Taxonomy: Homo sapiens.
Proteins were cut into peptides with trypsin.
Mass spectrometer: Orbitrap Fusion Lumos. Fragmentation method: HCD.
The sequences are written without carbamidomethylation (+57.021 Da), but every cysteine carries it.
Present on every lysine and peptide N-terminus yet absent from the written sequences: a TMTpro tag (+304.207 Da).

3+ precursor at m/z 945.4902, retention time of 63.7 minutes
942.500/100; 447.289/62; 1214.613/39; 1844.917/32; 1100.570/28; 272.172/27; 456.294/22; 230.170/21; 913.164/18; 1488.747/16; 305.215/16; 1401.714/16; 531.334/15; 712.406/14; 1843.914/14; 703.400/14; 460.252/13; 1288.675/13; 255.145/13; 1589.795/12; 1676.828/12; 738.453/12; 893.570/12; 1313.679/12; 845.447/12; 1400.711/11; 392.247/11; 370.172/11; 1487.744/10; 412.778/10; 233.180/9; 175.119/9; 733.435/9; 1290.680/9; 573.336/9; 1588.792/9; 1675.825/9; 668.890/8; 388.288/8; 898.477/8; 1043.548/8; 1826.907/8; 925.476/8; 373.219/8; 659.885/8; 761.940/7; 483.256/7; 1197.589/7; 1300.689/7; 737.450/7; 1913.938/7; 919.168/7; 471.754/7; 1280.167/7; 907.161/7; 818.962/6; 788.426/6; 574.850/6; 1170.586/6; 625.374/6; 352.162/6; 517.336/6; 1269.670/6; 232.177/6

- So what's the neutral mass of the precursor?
  From (m/z − 1.00728) × 3 we get 2833.449 Da.

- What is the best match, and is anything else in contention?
  1. SKS(+79.97)PASTSSVNGTPGSQLSTPR - 0.99

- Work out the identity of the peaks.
  942.500	y9
447.289	b3-H3PO4(2+)
1214.613	y12
1100.570	y11
272.172	y2
1488.747	y15 iso1
305.215	whole tag
1401.714	y14 iso1
531.334	b5-H3PO4(2+)
712.406	b9-H3PO4(2+)
1843.914	y19
460.252	y4
255.145	y2-NH3
1589.795	y16 iso1
1676.828	y17 iso1
893.570	b3-H3PO4
1313.679	y13
845.447	y8
1400.711	y14
392.247	b1
370.172	internal-NGTP
1487.744	y15
412.778	b2(2+)
175.119	y1
573.336	y5
1588.792	y16
1675.825	y17
668.890	b8-H3PO4(2+)
1043.548	y10
925.476	y9-NH3
373.219	y3
761.940	b10-H3PO4(2+)
483.256	internal-PGSQL
1197.589	y12-NH3
471.754	y9(2+)
818.962	b11-H3PO4(2+)
788.426	y7
574.850	b6-H3PO4(2+)
625.374	b7-H3PO4(2+)

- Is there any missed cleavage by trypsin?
  1: after K2.